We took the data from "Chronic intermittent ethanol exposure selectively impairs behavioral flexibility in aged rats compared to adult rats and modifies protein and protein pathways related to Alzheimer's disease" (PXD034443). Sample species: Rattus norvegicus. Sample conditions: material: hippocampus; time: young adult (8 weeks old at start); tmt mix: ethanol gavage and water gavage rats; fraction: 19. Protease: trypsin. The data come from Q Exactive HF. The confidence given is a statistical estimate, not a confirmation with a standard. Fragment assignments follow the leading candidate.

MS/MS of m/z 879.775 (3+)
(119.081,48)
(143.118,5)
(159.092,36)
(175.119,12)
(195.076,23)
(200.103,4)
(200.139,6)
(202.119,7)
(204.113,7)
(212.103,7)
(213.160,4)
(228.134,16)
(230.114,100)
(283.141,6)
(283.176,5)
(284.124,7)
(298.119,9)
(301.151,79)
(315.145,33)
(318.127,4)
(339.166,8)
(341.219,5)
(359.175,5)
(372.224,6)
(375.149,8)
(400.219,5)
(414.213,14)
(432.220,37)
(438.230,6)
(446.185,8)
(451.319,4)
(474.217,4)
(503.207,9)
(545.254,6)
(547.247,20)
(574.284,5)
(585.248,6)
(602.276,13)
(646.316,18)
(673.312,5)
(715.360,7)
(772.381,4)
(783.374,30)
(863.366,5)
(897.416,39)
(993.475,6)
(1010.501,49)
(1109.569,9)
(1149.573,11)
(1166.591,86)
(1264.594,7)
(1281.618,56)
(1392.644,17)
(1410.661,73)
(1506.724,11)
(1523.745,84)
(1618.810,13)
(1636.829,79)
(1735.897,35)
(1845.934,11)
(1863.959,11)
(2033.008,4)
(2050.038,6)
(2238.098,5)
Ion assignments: 159.092 (imm W), 175.119 (y1), 200.103 (int(QA)), 200.139 (int(QV-CO)), 202.119 (a2), 212.103 (b2-H2O), 213.160 (int(VL)), 228.134 (int(QV)), 230.114 (b2), 283.141 (b3-H2O), 284.124 (b3-NH3), 301.151 (b3), 315.145 (y5-NH3^2), 318.127 (int(MW)), 341.219 (int(QVL)), 359.175 (int(AVGM)), 372.224 (a4), 375.149 (int(GMW)), 400.219 (b4), 414.213 (y3-H2O), 432.220 (y3), 446.185 (int(MWQ)), 474.217 (int(VGMW)), 503.207 (int(GMWQ)), 545.254 (int(MWQV)), 547.247 (y4), 646.316 (y5), 783.374 (y6), 897.416 (y7), 993.475 (y8-NH3), 1010.501 (y8), 1109.569 (y9), 1149.573 (y10-NH3), 1166.591 (y10), 1264.594 (y11-NH3), 1281.618 (y11), 1392.644 (y12-H2O), 1410.661 (y12), 1506.724 (y13-NH3), 1523.745 (y13), 1618.810 (y14-H2O), 1636.829 (y14), 1735.897 (y15), 1845.934 (y16-H2O), 1863.959 (y16), 2033.008 (y17-NH3), 2050.038 (y17), 2238.098 (y19)
First choice: TQAVGMWQVLLEDGVLNHVDQER (99%)
Molecular formula: C114H181N33O37S | Intensity explained: 88% | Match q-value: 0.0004 | Protein: Rap guanine nucleotide exchange factor 4 (Rapgef4, D3KR63) | Location: 256-278 | Species: Rattus norvegicus | Observed mass: 2636.303 Da | Order taken from the database: T1-Q2, G5-M6, Q21-E22